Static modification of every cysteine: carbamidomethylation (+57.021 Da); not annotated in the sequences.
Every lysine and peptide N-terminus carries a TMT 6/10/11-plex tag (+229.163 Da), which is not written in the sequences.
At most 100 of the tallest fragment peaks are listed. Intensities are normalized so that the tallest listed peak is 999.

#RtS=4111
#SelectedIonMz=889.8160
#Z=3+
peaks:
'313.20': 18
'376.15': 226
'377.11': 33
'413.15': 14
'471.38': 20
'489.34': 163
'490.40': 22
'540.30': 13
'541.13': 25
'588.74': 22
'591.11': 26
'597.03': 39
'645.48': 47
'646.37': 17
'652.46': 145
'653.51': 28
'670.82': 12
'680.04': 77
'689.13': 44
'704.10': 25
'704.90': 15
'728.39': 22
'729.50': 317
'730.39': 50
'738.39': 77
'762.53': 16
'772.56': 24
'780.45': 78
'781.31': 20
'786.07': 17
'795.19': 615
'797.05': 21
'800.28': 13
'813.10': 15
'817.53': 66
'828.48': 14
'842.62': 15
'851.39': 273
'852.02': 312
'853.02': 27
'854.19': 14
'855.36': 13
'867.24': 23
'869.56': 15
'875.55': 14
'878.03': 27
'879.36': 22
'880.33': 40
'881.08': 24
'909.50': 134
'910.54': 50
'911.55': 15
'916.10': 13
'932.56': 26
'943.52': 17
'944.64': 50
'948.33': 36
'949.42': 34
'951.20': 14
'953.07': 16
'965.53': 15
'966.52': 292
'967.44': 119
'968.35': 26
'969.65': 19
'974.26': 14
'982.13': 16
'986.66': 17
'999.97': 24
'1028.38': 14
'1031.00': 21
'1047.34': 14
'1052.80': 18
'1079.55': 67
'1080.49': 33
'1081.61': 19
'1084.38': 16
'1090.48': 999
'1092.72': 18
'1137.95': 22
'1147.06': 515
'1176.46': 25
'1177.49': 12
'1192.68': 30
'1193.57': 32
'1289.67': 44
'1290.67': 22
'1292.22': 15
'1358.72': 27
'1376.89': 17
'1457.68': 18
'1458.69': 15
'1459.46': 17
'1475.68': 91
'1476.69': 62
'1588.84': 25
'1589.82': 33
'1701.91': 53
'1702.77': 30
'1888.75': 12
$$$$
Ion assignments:
376.15  y1
489.34  y2
652.46  y3
780.45  y4
909.50  y5
966.52  y6
1079.55  y7
1192.68  y8
597.03  y8++
772.56  b5
932.56  b6
1176.46  b8
1289.67  b9
645.48  b9++
1475.68  b11
1588.84  b12
795.19  b12++
1701.91  b13
851.39  b13++
944.64  b15++
1090.48  b17++
1147.06  b18++
471.38  y2-H2O
1358.72  b10-H2O
729.50  b11-H2O++
377.11  y1 13C
490.40  y2 13C
653.51  y3 13C
781.31  y4 13C
910.54  y5 13C
967.44  y6 13C
1080.49  y7 13C
1177.49  b8 13C
1290.67  b9 13C
1476.69  b11 13C
1702.77  b13 13C
Putative IDs:
1) EAQTLCDELSVLIGEQYLK | 99%
PTMs: only the fixed ones | Theoretical neutral mass: 2666.4243 Da | Precursor mass error: +0.7 ppm | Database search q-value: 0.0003 | Source protein: Microtubule-actin cross-linking factor 1, isoforms 1/2/3/4/5 (MACF1, Q9UPN3) | Protein positions: 4747-4765 | Protein's organism: Homo sapiens | Precursor neutral mass: 2666.426 Da

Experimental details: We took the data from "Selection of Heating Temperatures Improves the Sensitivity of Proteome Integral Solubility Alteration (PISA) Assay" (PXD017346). Organism of origin: Homo sapiens. Recorded for this sample: material: cell line lysate. Proteolytic enzyme: trypsin. Precursors were fragmented using CID; instrument: Orbitrap Fusion. Fragment tolerance: 0.5 m/z.